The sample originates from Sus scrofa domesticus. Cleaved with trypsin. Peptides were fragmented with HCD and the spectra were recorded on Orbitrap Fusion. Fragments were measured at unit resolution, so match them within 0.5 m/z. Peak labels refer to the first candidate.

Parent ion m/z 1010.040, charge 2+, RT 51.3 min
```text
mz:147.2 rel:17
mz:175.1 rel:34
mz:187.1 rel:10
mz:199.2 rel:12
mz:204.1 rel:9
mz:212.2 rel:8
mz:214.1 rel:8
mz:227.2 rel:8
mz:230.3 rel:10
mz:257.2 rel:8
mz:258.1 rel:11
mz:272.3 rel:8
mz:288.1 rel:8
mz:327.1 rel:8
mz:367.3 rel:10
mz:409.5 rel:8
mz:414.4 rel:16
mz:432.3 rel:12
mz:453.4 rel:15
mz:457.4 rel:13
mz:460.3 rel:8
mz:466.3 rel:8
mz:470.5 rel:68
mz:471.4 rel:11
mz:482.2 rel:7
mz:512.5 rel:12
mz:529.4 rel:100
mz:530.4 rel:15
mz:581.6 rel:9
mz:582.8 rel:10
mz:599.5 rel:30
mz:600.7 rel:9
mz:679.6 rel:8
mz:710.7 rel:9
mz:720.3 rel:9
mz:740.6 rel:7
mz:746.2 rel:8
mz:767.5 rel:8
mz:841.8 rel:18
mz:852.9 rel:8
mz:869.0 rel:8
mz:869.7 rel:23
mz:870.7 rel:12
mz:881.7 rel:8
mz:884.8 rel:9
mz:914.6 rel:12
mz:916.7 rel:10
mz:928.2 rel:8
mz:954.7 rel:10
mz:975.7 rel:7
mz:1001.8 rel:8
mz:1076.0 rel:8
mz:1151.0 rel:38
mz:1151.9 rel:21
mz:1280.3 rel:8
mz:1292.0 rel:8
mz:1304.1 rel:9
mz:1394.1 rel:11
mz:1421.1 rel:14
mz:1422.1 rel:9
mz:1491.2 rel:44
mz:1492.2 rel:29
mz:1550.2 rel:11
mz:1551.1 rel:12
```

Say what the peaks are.
175.1 = y1 +R; 470.5 = y4 +PVV; 599.5 = y5 +E; 841.8 = y7 +LE; 954.7 = y8 +L; 1151.0 = y10 +PV; 1394.1 = y12 +NE; 1491.2 = y13 +P; 746.2 = y13++; 881.7 = y15++ +RD; 414.4 = b3 +AWR; 529.4 = b4 +D; 740.6 = b6 +PN; 869.7 = b7 +E; 1292.0 = b11; 1421.1 = b12 +E; 453.4 = y4-NH3; 710.7 = y6-H2O; 512.5 = b4-NH3; 230.3 = a2; 471.4 = y4 isotope; 530.4 = b4 isotope; 600.7 = y5 isotope; 870.7 = b7 isotope; 1151.9 = y10 isotope; 1422.1 = b12 isotope; 1492.2 = y13 isotope

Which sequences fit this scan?
AWRDPNEPVLLEEPVVR, secure, 99%

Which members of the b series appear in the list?
b3, b4, b6, b7, b11 and b12.